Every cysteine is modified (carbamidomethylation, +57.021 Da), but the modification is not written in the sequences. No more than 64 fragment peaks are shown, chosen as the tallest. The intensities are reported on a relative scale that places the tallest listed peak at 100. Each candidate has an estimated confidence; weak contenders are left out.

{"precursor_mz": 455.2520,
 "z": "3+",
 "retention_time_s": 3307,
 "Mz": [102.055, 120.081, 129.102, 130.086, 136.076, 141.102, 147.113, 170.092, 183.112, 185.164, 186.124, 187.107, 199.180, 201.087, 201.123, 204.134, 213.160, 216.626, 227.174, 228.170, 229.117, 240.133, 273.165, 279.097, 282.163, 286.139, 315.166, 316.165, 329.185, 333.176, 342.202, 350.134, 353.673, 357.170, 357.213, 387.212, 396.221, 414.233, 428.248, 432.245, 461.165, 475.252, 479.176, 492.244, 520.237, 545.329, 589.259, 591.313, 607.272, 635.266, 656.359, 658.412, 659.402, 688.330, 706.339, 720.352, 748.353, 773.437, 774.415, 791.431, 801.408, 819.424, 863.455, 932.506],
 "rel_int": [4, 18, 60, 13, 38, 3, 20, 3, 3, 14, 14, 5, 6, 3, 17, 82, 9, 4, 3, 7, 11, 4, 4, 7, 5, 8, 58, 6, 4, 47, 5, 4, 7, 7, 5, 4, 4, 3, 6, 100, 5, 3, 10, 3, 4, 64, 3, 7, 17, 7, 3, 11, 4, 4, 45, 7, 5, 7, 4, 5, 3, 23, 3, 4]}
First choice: VKEAYDLLVEGK (prob. 0.99)
Mods: none
Chemical formula: C62H102N14O20
Theoretical neutral mass: 1362.7395 Da
Precursor error: -3.9 ppm
Bond coverage: 10 of 11
From protein: 2,3-bisphosphoglycerate-independent phosphoglycerate mutase (gpmI, D8DUB1)
Residues the ladder does not order: V1-K2
Fragment matches: 102.055 imm E, 129.102 y1-H2O, 130.086 y1-NH3, 136.076 imm Y, 147.113 y1, 185.164 internal LV-CO, 186.124 y2-H2O, 187.107 y2-NH3, 199.180 internal LL-CO, 201.087 internal EA, 201.123 internal DL-CO, 204.134 y2, 213.160 internal LV, 216.626 y4++, 227.174 internal LL, 228.170 b2, 229.117 internal DL, 273.165 y5++, 279.097 internal YD, 286.139 internal VEG, 315.166 y3-H2O, 333.176 y3, 342.202 internal DLL, 350.134 internal AYD, 353.673 b6++, 357.213 b3, 414.233 y4-H2O, 428.248 b4, 432.245 y4, 479.176 internal EAYD, 492.244 internal KEAY, 545.329 y5, 591.313 b5, 658.412 y6, 688.330 b6-H2O, 706.339 b6, 773.437 y7, 791.431 a7, 801.408 b7-H2O, 819.424 b7, 932.506 b8

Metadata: Species sampled: Segatella baroniae B14. Sample details: strain: B14; material: cells; medium: M2-B. enzyme=trypsin. Instrument: Q Exactive HF (fragmentation by HCD).